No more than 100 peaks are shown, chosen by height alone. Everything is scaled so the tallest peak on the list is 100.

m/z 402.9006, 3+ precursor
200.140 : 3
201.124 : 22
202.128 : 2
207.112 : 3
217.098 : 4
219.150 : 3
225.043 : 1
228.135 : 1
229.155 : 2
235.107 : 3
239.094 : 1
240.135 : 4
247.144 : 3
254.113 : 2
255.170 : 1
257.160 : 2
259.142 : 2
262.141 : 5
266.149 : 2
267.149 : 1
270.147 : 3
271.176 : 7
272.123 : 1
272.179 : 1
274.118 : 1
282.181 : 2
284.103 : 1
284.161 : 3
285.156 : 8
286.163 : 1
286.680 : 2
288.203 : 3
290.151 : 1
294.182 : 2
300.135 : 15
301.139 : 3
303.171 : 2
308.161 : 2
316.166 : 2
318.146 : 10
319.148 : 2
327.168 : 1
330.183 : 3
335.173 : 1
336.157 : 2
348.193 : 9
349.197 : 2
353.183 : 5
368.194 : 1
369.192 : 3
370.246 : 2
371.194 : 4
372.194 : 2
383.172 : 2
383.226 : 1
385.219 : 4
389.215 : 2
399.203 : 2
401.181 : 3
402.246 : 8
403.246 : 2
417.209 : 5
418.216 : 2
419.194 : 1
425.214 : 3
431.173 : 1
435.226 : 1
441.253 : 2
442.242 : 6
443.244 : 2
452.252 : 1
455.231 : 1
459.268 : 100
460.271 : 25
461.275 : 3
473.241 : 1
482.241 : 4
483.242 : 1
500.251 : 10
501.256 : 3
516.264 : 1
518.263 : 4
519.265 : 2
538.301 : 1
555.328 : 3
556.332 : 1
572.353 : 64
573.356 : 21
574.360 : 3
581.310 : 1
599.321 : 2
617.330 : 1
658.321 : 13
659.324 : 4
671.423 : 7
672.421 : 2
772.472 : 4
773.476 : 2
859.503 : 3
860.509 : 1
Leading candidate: TVFSTVIGNIR
Reliability: 0.99
Mods: none
Chemical formula: C54H91N15O16
Monoisotopic mass: 1205.6768 Da
Bond coverage: 7 of 10
Organism: Galleria mellonella
Precursor neutral mass: 1205.680 Da
Order not fixed by the main ion series: T1-V2, G8-N9, I10-R11
What each peak is: 200.140: internal NI-CO, 201.124: b2, 202.128: b2 iso1, 207.112: internal FS-CO, 217.098: internal FS-H2O, 219.150: internal VF-CO, 228.135: internal NI, 235.107: internal FS, 247.144: internal VF, 271.176: y2-NH3, 272.179: y2-NH3 iso1, 285.156: internal IGN, 286.163: internal IGN iso1, 286.680: y5²⁺, 288.203: y2, 318.146: internal FST-H2O, 319.148: internal FST-H2O iso1, 330.183: b3-H2O, 336.157: internal FST, 348.193: b3, 349.197: b3 iso1, 385.219: y3-NH3, 435.226: b4, 442.242: y4-NH3, 443.244: y4-NH3 iso1, 459.268: y4, 460.271: y4 iso1, 461.275: y4 iso2, 518.263: b5-H2O, 519.265: b5-H2O iso1, 555.328: y5-NH3, 556.332: y5-NH3 iso1, 572.353: y5, 573.356: y5 iso1, 574.360: y5 iso2, 617.330: b6-H2O, 671.423: y6, 672.421: y6 iso1, 772.472: y7, 773.476: y7 iso1, 859.503: y8, 860.509: y8 iso1

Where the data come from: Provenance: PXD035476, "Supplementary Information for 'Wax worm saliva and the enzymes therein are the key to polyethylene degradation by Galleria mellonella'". The origin of the sample is Galleria mellonella. Saliva diluted in Tris-Cl/NaCl/DTT/glycerol buffer; tryptic peptides separated on Easy-nLC 1000 with PepMap C18 (15 cm), 60 min gradient; Q Exactive HF, data-dependent top-15 HCD, positive mode; Sequest/Proteome Discoverer search. The sample: material: saliva; time: larva; medium: beeswax. The protease here was trypsin. Mass spectrometer: Q Exactive HF.